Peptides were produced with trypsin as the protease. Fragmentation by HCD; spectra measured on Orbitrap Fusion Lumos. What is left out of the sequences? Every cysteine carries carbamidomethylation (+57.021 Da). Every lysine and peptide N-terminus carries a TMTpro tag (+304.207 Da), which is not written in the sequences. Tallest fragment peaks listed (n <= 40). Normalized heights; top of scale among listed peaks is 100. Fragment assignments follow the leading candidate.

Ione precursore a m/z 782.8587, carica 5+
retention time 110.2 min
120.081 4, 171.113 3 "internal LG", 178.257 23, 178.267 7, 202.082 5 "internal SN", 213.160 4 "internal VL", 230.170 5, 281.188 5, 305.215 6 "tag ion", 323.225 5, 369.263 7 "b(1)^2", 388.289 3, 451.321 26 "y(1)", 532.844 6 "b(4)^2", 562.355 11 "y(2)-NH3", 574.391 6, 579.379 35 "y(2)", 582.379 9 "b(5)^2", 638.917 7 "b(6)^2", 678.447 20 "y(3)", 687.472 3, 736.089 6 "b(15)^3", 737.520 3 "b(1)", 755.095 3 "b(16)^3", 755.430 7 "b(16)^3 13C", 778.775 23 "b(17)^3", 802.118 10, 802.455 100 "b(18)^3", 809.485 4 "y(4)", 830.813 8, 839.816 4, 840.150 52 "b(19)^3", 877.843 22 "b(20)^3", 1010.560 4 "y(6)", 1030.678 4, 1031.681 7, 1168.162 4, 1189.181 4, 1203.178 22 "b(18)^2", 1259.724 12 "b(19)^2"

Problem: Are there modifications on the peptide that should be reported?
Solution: No reportable modification.

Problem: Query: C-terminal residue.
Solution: The residue is lysine (K).

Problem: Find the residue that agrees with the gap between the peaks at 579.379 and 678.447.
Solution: The residue mass of valine (V) is 99.068, which matches the gap of 99.068.

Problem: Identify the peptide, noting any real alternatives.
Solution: KPMVVLGSSALQRDDGAAILVAVSNMVQK (99%)

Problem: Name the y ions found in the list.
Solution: y1, y2, y3, y4 and y6.

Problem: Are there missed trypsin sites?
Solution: Missed cleavage count: 1; located after R13.